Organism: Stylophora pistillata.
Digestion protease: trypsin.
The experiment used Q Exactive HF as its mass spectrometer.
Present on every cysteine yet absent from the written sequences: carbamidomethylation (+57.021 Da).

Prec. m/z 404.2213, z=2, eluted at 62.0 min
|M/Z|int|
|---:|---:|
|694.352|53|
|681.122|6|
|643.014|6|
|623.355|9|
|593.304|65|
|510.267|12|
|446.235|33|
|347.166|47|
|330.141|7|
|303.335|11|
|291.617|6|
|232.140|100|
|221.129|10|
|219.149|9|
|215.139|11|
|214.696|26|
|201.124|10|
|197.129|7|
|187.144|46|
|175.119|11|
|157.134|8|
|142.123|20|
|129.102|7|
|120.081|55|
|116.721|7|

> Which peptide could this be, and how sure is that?
  ITFVN(deam)GR (99%)

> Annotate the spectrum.
120.08 is imm(F); 175.12 is y(1); 187.14 is a(2); 197.13 is b(2)-H2O; 215.14 is b(2); 232.14 is y(2); 330.14 is y(3)-NH3; 347.17 is y(3); 446.24 is y(4); 593.30 is y(5); 694.35 is y(6)

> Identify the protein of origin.
Vitellogenin (AWC38_SpisGene2954, A0A2B4SSW5), residues 905 to 911.

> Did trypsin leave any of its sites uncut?
It has none.